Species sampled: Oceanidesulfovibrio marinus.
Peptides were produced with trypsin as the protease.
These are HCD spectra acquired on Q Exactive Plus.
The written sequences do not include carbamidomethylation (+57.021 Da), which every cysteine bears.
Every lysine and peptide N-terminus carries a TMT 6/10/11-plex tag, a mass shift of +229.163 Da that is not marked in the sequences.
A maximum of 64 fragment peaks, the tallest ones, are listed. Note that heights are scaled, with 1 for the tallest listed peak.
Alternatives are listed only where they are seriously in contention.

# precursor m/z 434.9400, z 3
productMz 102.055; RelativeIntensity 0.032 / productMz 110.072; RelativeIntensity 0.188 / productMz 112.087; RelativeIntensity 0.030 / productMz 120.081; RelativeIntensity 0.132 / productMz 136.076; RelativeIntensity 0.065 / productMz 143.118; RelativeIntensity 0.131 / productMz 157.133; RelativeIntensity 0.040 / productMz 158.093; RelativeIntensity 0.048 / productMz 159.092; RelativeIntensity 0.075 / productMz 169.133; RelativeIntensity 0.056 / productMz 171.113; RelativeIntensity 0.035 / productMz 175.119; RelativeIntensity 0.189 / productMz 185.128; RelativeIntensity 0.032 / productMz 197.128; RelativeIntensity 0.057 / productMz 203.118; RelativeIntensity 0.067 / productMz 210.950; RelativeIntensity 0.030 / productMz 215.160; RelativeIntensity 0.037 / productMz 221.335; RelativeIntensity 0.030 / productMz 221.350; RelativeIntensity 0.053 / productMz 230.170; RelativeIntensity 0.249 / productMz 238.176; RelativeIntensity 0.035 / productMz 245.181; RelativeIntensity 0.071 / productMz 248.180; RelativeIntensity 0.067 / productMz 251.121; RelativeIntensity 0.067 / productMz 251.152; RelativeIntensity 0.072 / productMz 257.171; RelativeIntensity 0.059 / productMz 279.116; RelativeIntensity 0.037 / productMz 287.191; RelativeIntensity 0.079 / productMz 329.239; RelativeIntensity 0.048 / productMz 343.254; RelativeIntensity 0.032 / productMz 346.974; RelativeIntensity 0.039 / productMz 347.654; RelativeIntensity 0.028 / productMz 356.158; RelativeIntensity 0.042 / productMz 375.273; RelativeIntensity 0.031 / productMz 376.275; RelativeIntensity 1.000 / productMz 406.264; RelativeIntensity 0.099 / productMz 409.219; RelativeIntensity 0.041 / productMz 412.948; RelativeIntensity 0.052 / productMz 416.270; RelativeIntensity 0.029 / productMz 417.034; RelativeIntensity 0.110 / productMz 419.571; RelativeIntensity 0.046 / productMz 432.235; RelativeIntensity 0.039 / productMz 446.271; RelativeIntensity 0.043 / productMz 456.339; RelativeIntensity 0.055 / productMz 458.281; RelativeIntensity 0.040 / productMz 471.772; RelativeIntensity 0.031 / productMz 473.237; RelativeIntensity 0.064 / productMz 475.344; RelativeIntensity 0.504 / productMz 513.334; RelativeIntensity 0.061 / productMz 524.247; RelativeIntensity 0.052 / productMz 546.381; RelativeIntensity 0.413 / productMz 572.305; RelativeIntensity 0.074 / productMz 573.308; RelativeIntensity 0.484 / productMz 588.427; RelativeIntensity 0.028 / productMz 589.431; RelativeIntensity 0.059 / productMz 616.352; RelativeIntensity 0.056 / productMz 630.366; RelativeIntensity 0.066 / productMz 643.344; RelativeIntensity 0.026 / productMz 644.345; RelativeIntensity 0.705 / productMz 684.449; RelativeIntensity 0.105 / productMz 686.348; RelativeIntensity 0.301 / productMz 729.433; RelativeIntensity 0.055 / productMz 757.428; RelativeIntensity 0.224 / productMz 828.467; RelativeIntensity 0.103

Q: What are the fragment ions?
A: 376.275 (y1), 475.344 (y2), 238.176 (y2^2), 546.381 (y3), 329.239 (b1), 458.281 (b2), 573.308 (b3), 644.345 (b4), 757.428 (b5), 828.467 (b6), 616.352 (a4), 729.433 (a5), 143.118 (int AV-28), 157.133 (int AL-28), 171.113 (int AV), 185.128 (int AL), 102.055 (imm. E), 230.170 (intact tag)

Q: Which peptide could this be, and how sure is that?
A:
1. VEDALAVK (prob. 99%)

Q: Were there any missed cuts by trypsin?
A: None.